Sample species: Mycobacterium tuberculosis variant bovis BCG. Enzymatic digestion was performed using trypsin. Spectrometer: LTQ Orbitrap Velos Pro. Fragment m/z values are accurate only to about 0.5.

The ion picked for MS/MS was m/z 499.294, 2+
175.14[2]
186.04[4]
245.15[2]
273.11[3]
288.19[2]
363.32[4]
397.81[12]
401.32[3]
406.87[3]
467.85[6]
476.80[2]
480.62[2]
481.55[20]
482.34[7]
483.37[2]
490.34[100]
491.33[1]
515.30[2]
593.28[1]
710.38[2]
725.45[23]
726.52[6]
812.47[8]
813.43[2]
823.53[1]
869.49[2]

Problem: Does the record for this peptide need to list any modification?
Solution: Yes, this peptide carries carbamidomethylation on the N-terminus.

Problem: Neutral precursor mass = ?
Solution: The m/z less the proton mass (1.00728), all multiplied by 2, is 996.573 Da.

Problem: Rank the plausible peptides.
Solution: [+57.0215]-AGSPLNLLR
Match probability: 0.85
Other candidates: none of these (0.15)

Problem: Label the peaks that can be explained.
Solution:
  175.14 y1
  288.19 y2
  401.32 y3
  515.30 y4
  725.45 y6
  363.32 y6^2
  812.47 y7
  406.87 y7^2
  869.49 y8
  186.04 b2
  273.11 b3
  710.38 b7
  823.53 b8
  397.81 y7-H2O^2
  245.15 a3
  490.34 p-H2O^2
  726.52 y6+i
  813.43 y7+i

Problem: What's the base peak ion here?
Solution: The peak at m/z 490.34 is p-H2O^2: the whole peptide after loss of water.

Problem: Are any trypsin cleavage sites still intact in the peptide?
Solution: Zero missed sites.

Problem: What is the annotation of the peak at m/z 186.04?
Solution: The annotation at m/z 186.04 is b2, which stands for the first 2 residues (AG), charge 1+.

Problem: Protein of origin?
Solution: L-glutamate gamma-semialdehyde dehydrogenase (rocA1_1, A0A655J4G1), residues 234 to 242; number of other genes with the same peptide: 1.